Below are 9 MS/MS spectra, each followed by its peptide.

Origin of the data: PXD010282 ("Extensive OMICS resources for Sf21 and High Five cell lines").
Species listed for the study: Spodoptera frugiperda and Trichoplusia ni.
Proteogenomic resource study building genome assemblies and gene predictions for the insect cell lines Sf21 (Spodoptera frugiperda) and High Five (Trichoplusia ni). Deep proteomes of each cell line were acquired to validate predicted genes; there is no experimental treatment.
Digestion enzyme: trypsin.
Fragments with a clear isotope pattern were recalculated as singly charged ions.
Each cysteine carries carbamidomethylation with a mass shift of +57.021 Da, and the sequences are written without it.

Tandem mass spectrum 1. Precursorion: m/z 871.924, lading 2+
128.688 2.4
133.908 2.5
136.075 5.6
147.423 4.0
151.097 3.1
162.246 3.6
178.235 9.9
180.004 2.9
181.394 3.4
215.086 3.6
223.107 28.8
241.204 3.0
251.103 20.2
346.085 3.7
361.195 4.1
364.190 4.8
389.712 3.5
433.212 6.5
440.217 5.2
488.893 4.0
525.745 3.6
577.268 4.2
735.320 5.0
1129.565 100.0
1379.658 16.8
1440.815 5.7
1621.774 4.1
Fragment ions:
  361.195 y2 +WR
  577.268 y4 +SE
  1129.565 y9
  1379.658 y11 +SY
  251.103 b2 +SY
  364.190 b3 +I
  433.212 b4-H2O
  223.107 a2
  440.217 int. PNID
  136.075 imm Y
Putative IDs:
1. SYISYPNIDLSEWR - 90%
PTMs: none | Formula: C80H115N19O25 | Monoisotopic mass: 1741.8312 Da | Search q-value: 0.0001 | Species: Trichoplusia ni

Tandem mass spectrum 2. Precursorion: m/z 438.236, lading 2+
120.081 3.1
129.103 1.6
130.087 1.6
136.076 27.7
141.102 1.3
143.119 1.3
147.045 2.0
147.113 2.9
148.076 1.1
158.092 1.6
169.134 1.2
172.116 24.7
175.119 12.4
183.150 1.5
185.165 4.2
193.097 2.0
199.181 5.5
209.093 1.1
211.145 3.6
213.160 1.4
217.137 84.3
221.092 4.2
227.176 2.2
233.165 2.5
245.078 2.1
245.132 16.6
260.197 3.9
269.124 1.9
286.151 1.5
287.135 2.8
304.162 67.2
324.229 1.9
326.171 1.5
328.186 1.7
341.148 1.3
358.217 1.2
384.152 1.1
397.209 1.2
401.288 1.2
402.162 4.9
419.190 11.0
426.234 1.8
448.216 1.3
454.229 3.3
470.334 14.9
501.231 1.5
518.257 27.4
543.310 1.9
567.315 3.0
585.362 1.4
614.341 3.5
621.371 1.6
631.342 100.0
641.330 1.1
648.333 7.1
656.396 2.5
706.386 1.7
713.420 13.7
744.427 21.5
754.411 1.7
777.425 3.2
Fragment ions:
  175.119 y1 +R
  304.162 y2 +E
  419.190 y3 +D
  518.257 y4 +V
  631.342 y5 +I
  744.427 y6 +I
  245.132 b2 +MI
  358.217 b3 +I
  158.092 y1-NH3
  286.151 y2-H2O
  287.135 y2-NH3
  402.162 y3-NH3
  501.231 y4-NH3
  217.137 a2
  185.165 int. IV-CO
  199.181 int. II-CO
  213.160 int. IV
  227.176 int. II
  245.078 int. DE
  328.186 int. IVD
Putative IDs:
1. MIIVDER - 99%
PTMs: none | Formula: C37H66N10O12S | Monoisotopic mass: 874.4582 Da | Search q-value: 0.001

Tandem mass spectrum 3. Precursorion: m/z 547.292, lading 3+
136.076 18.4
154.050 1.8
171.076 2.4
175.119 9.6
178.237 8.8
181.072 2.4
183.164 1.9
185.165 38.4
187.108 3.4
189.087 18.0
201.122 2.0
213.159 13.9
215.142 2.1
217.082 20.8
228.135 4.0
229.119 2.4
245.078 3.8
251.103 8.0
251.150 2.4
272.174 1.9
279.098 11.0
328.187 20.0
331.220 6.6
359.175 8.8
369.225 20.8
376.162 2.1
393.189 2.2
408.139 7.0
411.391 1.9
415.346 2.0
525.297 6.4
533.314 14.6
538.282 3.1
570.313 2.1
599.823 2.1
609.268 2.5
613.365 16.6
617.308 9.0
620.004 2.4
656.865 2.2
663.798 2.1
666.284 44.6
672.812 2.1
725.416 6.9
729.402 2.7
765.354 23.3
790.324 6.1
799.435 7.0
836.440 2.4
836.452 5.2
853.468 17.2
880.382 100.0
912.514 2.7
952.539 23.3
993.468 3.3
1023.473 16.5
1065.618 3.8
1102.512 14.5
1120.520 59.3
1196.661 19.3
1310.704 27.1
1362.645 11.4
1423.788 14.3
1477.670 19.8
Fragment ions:
  175.119 y1 +R
  272.174 y2 +P
  369.225 y3 +P
  725.416 y6 +NNK
  853.468 y7 +Q
  952.539 y8 +V
  1065.618 y9 +L
  533.314 y9^2
  1196.661 y10 +M
  1310.704 y11 +N
  1423.788 y12 +L
  217.082 b2 +SE
  836.440 y7-NH3
  189.087 a2
  359.175 int. LNM
Putative IDs:
1. SELNMLVQNNKPPR - 99%
PTMs: none | Formula: C69H118N22O22S | Monoisotopic mass: 1638.8512 Da | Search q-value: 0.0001 | Species: Trichoplusia ni

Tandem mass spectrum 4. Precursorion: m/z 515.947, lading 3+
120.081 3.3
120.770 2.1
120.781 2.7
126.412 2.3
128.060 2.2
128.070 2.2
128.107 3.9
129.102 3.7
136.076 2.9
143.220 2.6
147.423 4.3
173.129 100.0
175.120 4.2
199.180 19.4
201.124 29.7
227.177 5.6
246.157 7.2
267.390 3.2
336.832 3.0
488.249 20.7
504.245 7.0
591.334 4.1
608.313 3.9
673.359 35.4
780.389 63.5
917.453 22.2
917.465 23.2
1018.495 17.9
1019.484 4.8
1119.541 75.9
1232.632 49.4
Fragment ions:
  175.120 y1 +R
  246.157 y2 +A
  504.245 y4 +EE
  780.389 y6 +YI
  917.453 y7 +H
  1018.495 y8 +T
  1119.541 y9 +T
  1232.632 y10 +I
  673.359 y11^2 +I
  201.124 b2 +TV
  608.313 y10-NH3^2
  173.129 a2
  199.180 int. II-CO
  227.177 int. II
  136.076 imm Y
Putative IDs:
1. TVIITTHYIEEAR - 99%
PTMs: none | Formula: C69H112N18O22 | Monoisotopic mass: 1544.8199 Da | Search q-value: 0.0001

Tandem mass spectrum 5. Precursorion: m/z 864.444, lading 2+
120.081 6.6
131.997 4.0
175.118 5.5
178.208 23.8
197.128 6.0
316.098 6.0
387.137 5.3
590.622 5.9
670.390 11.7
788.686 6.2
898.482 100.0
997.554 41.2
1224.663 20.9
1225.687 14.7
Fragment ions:
  175.118 y1 +R
  670.390 y6
  898.482 y8 +PM
  997.554 y9 +V
  1224.663 y11 +NI
  316.098 b3-H2O
  387.137 b4-H2O
  197.128 int. VP
Putative IDs:
1. DMSAVNIVPMPPTTVR - 90%
PTMs: none | Formula: C74H126N20O23S2 | Monoisotopic mass: 1726.8746 Da | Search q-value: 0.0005 | Species: Trichoplusia ni

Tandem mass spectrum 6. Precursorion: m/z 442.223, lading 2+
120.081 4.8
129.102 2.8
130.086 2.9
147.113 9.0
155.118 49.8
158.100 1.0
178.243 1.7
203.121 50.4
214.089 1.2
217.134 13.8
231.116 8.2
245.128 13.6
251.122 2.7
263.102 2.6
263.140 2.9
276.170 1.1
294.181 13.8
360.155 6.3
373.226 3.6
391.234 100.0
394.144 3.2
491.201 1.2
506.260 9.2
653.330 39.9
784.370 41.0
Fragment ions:
  147.113 y1 +K
  294.181 y2 +F
  391.234 y3 +P
  506.260 y4 +D
  653.330 y5 +F
  784.370 y6 +M
  231.116 b2 +VM
  129.102 y1-H2O
  130.086 y1-NH3
  276.170 y2-H2O
  373.226 y3-H2O
  203.121 a2
  217.134 int. PF-CO
  245.128 int. PF
  263.102 int. FD
  360.155 int. FDP
  394.144 int. MFD
  120.081 imm F
Putative IDs:
1. VMFDPFK - 99%
PTMs: none | Formula: C43H62N8O10S | Monoisotopic mass: 882.4310 Da | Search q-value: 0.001 | Species: Trichoplusia ni

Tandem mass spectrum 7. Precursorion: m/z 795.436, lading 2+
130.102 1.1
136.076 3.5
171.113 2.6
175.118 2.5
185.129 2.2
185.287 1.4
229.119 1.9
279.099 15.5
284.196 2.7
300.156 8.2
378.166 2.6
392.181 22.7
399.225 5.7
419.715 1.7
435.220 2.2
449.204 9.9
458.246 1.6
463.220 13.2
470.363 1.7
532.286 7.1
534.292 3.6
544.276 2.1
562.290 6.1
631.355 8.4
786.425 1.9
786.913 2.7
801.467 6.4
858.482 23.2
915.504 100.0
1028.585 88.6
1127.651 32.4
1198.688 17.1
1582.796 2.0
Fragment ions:
  175.118 y1 +R
  532.286 y6
  631.355 y7 +V
  801.467 y9 +GI
  858.482 y10 +G
  915.504 y11 +G
  1028.585 y12 +I
  1127.651 y13 +V
  1198.688 y14 +A
  279.099 b2 +YD
  392.181 b3 +I
  463.220 b4 +A
  562.290 b5 +V
  544.276 b5-H2O
  534.292 a5
  786.425 precursor-H2O^2
  786.913 precursor-NH3^2
  171.113 int. AV
  185.129 int. IA
  229.119 int. DI
  284.196 int. IAV
  300.156 int. DIA
  399.225 int. DIAV
  136.076 imm Y
Putative IDs:
1. YDIAVIGGGIVGAASAR - 99%
PTMs: none | Formula: C70H116N20O22 | Monoisotopic mass: 1588.8573 Da | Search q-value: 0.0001 | Species: Trichoplusia ni

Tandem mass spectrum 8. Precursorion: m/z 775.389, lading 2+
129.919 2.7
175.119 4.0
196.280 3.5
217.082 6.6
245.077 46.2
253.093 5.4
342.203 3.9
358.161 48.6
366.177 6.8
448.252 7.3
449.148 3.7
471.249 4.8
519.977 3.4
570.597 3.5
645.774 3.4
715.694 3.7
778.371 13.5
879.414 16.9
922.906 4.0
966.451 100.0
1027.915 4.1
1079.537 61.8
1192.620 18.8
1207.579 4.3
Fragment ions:
  175.119 y1 +R
  448.252 y4 +SSV
  778.371 y7 +SQD
  879.414 y8 +T
  966.451 y9 +S
  1079.537 y10 +L
  1192.620 y11 +L
  245.077 b2 +DE
  358.161 b3 +L
  471.249 b4 +L
  217.082 a2
Putative IDs:
1. DELLLSTSQDSSVR - 99%
PTMs: none | Formula: C63H108N18O27 | Monoisotopic mass: 1548.7631 Da | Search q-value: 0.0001 | Species: Trichoplusia ni

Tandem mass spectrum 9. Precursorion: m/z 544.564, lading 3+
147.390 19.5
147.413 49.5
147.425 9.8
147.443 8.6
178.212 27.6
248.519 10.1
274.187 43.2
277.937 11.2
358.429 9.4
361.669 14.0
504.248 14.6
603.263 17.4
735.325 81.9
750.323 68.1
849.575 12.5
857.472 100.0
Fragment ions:
  274.187 y2 +VR
  735.325 y7
  750.323 b6
Putative IDs:
1. MREEGFM(+15.99)SGSDDVR - 90%
PTMs: oxidation on M7 | Formula: C64H102N20O26S2 | Monoisotopic mass: 1630.6716 Da | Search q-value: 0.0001